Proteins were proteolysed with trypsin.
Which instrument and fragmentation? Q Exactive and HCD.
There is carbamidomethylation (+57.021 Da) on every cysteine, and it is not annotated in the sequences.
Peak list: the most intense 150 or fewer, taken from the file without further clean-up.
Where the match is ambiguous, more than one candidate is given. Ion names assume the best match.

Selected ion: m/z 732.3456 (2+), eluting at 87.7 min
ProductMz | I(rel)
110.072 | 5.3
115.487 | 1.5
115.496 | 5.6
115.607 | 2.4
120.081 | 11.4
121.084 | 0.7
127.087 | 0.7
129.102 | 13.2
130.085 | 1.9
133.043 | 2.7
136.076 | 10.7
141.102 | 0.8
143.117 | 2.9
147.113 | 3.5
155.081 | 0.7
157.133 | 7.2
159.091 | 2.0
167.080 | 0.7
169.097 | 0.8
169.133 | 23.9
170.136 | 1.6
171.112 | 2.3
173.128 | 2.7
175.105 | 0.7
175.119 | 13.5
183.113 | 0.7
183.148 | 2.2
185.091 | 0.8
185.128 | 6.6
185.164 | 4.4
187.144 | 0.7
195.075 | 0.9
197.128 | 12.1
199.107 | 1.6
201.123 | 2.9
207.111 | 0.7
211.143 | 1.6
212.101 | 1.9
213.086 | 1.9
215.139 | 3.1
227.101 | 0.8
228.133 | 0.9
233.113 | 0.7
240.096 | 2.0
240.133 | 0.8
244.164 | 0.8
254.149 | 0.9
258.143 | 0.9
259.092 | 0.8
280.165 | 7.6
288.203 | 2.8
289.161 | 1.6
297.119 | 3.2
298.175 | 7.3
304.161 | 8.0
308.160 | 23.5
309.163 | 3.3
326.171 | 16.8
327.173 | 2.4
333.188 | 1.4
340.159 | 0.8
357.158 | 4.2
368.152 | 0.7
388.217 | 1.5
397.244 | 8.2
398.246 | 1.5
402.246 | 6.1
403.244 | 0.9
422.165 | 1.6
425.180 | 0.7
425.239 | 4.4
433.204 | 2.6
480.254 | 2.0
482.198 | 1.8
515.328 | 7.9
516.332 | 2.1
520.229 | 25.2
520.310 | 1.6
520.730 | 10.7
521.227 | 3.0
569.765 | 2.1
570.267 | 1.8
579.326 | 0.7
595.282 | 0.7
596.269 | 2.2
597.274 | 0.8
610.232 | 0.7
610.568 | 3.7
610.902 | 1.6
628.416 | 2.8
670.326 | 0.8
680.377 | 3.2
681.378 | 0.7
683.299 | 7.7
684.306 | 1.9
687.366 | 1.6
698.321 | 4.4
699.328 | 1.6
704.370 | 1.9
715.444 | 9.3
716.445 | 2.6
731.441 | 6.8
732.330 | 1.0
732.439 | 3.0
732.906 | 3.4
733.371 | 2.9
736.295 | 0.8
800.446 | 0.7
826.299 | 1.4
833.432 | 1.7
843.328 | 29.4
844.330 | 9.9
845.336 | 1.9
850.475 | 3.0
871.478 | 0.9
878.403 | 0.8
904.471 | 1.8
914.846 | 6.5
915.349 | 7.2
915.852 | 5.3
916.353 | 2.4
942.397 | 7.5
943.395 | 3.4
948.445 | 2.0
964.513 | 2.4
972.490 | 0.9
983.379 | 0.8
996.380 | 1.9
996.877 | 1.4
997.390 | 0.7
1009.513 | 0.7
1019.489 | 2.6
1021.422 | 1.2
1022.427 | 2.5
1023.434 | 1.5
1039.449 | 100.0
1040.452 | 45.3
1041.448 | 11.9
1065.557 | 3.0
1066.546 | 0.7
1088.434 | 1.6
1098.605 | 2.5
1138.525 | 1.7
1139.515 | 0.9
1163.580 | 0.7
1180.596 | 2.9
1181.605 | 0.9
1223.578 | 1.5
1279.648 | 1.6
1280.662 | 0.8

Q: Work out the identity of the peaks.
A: y(1) +R 175.12 | y(2) +E 304.16 | y(3) +E 433.20 | y(4) +Y 596.27 | y(5) +S 683.30 | y(6) +C 843.33 | y(6)^2 422.17 | y(7) +V 942.40 | y(8) +P 1039.45 | y(8)^2 520.23 | y(9) +V 1138.53 | y(9)^2 569.77 | b(2) +(-17.03)-QT 213.09 | b(3) +I 326.17 | b(4) +V 425.24 | y(6)-NH3 826.30 | y(8)-NH3 1022.43 | b(2)-H2O 195.08 | b(3)-H2O 308.16 | a(2) 185.09 | a(3) 298.18 | a(4) 397.24 | VP-CO internal 169.13 | TI-CO internal 187.14 | VP internal 197.13 | TI internal 215.14 | EE internal 259.09 | PVC internal 357.16 | PVCSYE internal 736.30 | imm C(cam) 133.04 | imm Y 136.08 | VP-CO internal isotope 170.14 | b(3)-H2O isotope 309.16 | b(3) isotope 327.17 | a(4) isotope 398.25 | y(8)^2 isotope 520.73 | y(8)^2 2nd isotope 521.23 | y(9)^2 isotope 570.27 | y(4) isotope 597.27 | y(5) isotope 684.31 | y(6) isotope 844.33 | y(6) 2nd isotope 845.34 | y(7) isotope 943.40 | y(8)-NH3 isotope 1023.43 | y(8) isotope 1040.45 | y(8) 2nd isotope 1041.45

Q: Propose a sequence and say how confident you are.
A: (-17.03)-QTIVPVCSYEER
Confidence in the match: 99%
Competing matches: none

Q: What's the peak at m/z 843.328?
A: You are looking at y(6) at m/z 843.328, which corresponds to the last 6 residues (CSYEER), charge 1+.